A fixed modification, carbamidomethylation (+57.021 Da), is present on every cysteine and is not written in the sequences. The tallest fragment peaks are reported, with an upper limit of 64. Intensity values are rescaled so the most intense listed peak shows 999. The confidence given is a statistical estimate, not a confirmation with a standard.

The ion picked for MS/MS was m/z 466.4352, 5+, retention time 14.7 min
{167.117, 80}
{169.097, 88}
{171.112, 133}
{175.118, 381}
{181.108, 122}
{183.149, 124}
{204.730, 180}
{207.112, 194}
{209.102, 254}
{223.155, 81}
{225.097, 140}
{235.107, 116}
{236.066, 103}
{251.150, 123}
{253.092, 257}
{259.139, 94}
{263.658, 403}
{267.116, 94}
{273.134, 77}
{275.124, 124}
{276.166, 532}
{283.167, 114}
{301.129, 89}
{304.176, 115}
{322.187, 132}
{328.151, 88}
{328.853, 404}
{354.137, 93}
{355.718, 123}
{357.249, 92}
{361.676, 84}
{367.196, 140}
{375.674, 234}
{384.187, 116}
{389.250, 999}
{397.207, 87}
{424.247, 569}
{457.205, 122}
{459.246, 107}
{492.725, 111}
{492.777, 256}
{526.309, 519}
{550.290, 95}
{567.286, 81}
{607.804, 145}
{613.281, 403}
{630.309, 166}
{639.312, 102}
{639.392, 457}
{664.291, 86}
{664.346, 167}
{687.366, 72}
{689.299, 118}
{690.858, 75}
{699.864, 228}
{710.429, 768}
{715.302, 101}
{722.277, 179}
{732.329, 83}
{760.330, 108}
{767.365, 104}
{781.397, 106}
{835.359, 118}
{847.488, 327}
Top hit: (ac)-KSGVTDHYALDDHHALHLTR - probable, 90%
Modified residues: acetylation on the N-terminus | Matched intensity: 84% | Cleavages seen: 15 of 19 | From protein: Methylcrotonoyl-CoA carboxylase beta chain, mitochondrial (Mccc2, Q3ULD5) | Measured neutral mass: 2327.140 Da | Order not fixed by the main ion series: S2-D6
Labelled peaks: 171.11 [b1]; 175.12 [y1]; 181.11 [internal-HA-CO]; 207.11 [internal-YA-CO]; 209.10 [internal-HA]; 223.16 [internal-LH-CO]; 225.10 [internal-DH-CO]; 235.11 [internal-YA]; 251.15 [internal-LH]; 253.09 [internal-DH]; 259.14 [y2-NH3]; 263.66 [y4++]; 273.13 [internal-HY-CO]; 275.12 [internal-HH]; 276.17 [y2]; 283.17 [y7+++]; 301.13 [internal-HY]; 322.19 [internal-HAL]; 328.85 [y8+++]; 355.72 [y6++]; 367.20 [y9+++]; 375.67 [b7-NH3++]; 384.19 [b7++]; 389.25 [y3]; 397.21 [b4-NH3]; 424.25 [y7++]; 457.21 [b8-NH3++]; 459.25 [internal-HHAL]; 492.73 [b9-NH3++]; 492.78 [y8++]; 526.31 [y4]; 550.29 [y9++]; 607.80 [y10++]; 613.28 [b6-NH3]; 630.31 [b6]; 639.39 [y5]; 664.29 [b12-NH3++]; 664.35 [y11++]; 690.86 [y12-H2O++]; 699.86 [y12++]; 710.43 [y6]; 732.33 [b13-H2O++]; 767.37 [b7]; 781.40 [y13++]; 847.49 [y7]

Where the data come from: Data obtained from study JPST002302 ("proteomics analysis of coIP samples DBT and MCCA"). The sample derives from Mus musculus. Co-immunoprecipitation proteomics from mouse hearts to examine interaction partners of BCKDH complex component DBT and of MCCA in wild type versus mitolnc-deficient mice. Specific antibody pull-downs are compared with IgG control pull-downs, with three biological replicates per group, each analysed as several runs. Conditions of this sample: genotype: wild type; treatment: anti-MCCA antibody pull-down. The sample was digested using trypsin. Fragmentation by HCD; spectra measured on Q Exactive.